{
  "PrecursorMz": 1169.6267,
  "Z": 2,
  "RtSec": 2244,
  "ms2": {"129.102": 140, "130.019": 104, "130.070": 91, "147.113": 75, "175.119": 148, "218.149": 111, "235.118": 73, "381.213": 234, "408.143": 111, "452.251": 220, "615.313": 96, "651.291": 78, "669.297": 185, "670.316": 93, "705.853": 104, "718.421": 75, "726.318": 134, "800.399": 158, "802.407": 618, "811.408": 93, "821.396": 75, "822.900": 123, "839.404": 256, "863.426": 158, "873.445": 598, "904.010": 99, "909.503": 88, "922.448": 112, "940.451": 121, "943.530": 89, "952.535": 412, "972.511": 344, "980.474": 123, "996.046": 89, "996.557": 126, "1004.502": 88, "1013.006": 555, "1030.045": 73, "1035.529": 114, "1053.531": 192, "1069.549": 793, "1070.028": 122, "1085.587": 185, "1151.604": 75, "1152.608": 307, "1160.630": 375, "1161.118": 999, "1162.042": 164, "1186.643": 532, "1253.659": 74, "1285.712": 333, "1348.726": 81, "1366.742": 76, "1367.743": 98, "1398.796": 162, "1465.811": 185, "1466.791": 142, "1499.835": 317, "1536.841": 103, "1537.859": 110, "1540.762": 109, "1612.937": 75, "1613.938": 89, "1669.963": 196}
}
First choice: EAFSPHGLTLVTLVAPNTSVER
Match probability: 0.99
Calculated mass: 2337.2329 Da
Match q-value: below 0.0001
Organism: Akkermansia muciniphila
Measured neutral mass: 2337.239 Da
Fragment ions:
| m/z | ion |
|---|---|
| 175.119 | y1 |
| 802.407 | y7 |
| 873.445 | y8 |
| 972.511 | y9 |
| 1085.587 | y10 |
| 1186.643 | y11 |
| 1285.712 | y12 |
| 1398.796 | y13 |
| 1499.835 | y14 |
| 1612.937 | y15 |
| 1669.963 | y16 |
| 904.010 | y17^2+ |
| 952.535 | y18^2+ |
| 996.046 | y19^2+ |
| 669.297 | b6 |
| 726.318 | b7 |
| 839.404 | b8 |
| 940.451 | b9 |
| 1053.531 | b10 |
| 1152.608 | b11 |
| 1253.659 | b12 |
| 1366.742 | b13 |
| 1465.811 | b14 |
| 1536.841 | b15 |
| 943.530 | y18-H2O^2+ |
| 651.291 | b6-H2O |
| 821.396 | b8-H2O |
| 922.448 | b9-H2O |
| 1035.529 | b10-H2O |
| 1348.726 | b13-H2O |
| 811.408 | a8 |
| 1160.630 | prec-H2O^2+ |
| 1161.118 | prec-NH3^2+ |
| 235.118 | int. PH |
| 1367.743 | b13 13C |
| 1613.938 | y15 13C |
Likely interfering peptide: SNIPSNEQIRTALDNAYAYAK (2+), giving y1 147.113, y2 218.149, y3 381.213, y4 452.251, y5 615.313, y7 800.399

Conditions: Species sampled: Akkermansia muciniphila ATCC BAA-835. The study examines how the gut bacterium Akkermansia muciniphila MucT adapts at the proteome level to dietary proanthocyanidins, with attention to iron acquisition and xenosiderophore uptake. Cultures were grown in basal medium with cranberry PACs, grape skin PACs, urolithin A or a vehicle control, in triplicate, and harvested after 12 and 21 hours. Recorded for this sample: strain: MucT (ATCC BAA-835); material: cells; medium: basal medium; treatment: vehicle control; time: 12 h. Proteins were subjected to digestion with trypsin. Acquired on Orbitrap Exploris 480 with HCD.